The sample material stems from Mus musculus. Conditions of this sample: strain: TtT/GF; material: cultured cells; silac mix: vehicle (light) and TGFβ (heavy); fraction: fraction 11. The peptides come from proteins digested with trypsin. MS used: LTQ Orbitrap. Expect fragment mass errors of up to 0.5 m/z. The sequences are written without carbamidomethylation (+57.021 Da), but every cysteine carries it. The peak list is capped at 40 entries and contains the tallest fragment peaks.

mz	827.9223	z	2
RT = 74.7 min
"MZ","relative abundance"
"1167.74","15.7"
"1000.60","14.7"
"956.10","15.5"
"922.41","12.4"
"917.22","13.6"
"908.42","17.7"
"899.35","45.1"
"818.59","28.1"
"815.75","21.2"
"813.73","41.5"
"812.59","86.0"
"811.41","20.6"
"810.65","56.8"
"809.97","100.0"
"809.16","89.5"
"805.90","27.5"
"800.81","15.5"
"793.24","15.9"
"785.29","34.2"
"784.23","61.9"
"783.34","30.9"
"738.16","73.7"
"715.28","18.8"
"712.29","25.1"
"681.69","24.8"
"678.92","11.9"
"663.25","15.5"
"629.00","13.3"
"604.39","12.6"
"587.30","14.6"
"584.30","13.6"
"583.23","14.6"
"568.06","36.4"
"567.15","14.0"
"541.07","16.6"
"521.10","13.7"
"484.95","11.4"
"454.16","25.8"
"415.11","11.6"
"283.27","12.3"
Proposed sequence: SVMDATQIAGLNCLR[Label:13C(6)]
Chance of being right: 0.99
Elemental formula: C61[13C]6H117N21O23S2
Theoretical neutral mass: 1653.8274 Da
Mass error: +1.6 ppm
Explained intensity: 36%
Observed mass: 1653.830 Da
Stretches of unproven order: V2-Q7, G10-L11, C13-R15
Annotation: 809.16 (y7), 738.16 (y6), 784.23 (y14 2+), 899.35 (b9-H2O), 568.06 (y4), 818.59 (precursor-H2O 2+), 454.16 (y3), 663.25 (y5-H2O), 917.22 (b9), 922.41 (y8), 415.11 (b4-H2O)